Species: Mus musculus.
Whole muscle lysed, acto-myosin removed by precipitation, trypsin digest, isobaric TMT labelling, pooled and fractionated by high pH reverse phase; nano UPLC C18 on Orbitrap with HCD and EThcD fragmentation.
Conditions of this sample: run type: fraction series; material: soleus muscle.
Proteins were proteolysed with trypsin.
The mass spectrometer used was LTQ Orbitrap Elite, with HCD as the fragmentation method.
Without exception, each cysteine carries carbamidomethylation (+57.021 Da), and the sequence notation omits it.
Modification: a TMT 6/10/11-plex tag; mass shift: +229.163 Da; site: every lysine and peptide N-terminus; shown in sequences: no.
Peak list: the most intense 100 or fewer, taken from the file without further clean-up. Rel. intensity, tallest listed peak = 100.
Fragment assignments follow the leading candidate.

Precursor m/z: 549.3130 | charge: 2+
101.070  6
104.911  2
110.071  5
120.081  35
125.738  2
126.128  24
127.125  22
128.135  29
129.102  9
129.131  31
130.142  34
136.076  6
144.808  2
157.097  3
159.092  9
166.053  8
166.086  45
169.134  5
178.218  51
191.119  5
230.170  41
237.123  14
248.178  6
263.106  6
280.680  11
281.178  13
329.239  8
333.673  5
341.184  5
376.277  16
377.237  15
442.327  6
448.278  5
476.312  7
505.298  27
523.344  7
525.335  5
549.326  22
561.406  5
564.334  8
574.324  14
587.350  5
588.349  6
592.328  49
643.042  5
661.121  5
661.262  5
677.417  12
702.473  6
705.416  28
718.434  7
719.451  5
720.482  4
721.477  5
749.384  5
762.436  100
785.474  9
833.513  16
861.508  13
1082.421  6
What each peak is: 101.070 = imm(Q), 120.081 = imm(F), 126.128 = reporter ion, 127.125 = reporter ion, 128.135 = reporter ion, 129.102 = int. GV-CO, 129.131 = reporter ion, 130.142 = reporter ion, 157.097 = int. GV, 166.086 = y1, 230.170 = tag ion, 237.123 = y2, 377.237 = b1, 505.298 = b2, 564.334 = a3, 574.324 = b3-H2O, 592.328 = b3, 677.417 = a4, 705.416 = b4, 762.436 = b5, 833.513 = a6, 861.508 = b6
Proposed peptide: FQSLGVAF
How sure: 99%
Modifications: only the fixed ones
Molecular formula: C50[13C]4H81N10[15N]O13
Mass error: -0.5 ppm
Explained intensity: 66%
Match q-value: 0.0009
Taxon: Mus musculus
Termini: one end was not made by the enzyme
Order not shown by the fragments: none